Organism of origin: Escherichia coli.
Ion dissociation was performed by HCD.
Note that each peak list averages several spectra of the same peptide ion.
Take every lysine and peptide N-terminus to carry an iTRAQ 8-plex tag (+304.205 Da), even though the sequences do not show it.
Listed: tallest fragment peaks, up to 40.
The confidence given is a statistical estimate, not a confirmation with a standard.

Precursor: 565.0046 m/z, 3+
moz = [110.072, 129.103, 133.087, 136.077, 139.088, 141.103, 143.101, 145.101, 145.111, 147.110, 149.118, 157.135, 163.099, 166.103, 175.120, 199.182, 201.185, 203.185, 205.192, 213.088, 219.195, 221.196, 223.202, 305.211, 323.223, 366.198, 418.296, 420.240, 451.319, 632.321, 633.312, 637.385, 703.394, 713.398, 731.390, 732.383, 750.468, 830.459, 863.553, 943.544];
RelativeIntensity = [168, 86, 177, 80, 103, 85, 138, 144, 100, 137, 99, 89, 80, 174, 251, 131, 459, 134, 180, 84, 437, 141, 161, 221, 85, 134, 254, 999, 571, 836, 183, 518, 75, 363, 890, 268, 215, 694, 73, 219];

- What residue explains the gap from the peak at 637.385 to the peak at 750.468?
  The gap equals 113.083 and corresponds to leucine or isoleucine (L/I), which has a residue mass of 113.084.

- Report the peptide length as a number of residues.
  10 residues.

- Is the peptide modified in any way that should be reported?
  None to report.

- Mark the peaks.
  451.319 [y(1) +K] | 637.385 [y(3) +AD] | 750.468 [y(4) +L] | 863.553 [y(5) +L] | 420.240 [b(1) +D] | 632.321 [b(3) +PD] | 731.390 [b(4) +V] | 830.459 [b(5) +V] | 943.544 [b(6) +L] | 703.394 [a(4)] | 213.088 [int. PD] | 305.211 [whole tag] | 732.383 [b(4) 13C]

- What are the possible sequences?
  1. DPDVVLLADK (very strong)

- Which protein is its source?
  Imidazole glycerol phosphate synthase subunit HisH (hisH, P60595), residues 32 to 41.